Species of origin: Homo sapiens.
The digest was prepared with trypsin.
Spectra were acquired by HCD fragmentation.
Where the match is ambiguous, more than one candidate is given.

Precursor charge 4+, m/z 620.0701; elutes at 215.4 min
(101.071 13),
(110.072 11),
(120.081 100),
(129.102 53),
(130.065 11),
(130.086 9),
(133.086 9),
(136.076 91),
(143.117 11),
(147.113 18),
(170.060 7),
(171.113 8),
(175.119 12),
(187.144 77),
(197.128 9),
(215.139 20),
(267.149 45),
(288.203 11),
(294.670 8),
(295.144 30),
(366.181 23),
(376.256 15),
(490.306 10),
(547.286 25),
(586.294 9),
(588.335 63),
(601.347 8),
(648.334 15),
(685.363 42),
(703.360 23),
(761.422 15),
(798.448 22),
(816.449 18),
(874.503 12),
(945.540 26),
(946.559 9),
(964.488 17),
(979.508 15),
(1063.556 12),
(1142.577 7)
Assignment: TIKFPSQGTIFDYYIDPDTKK - probable
Modified residues: none | Molecular formula: C116H173N25O35 | Theoretical neutral mass: 2476.2526 Da | Error: -0.5 ppm | Matched intensity: 65% | Bond coverage: 9 of 20 | Neutral mass: 2476.251 Da | Order taken from the database: T1-I2, K3-F4, P5-D12, P17-D18, T19-K20
Fragment ions: 101.071 [imm. Q], 120.081 [imm. F], 129.102 [y1-H2O], 130.086 [y1-NH3], 136.076 [imm. Y], 147.113 [y1], 187.144 [a2], 197.128 [b2-H2O], 215.139 [b2], 294.670 [y5^2], 376.256 [y3], 490.306 [b4], 588.335 [y5], 685.363 [y6-H2O], 703.360 [y6], 798.448 [y7-H2O], 816.449 [y7], 979.508 [y8], 1142.577 [y9]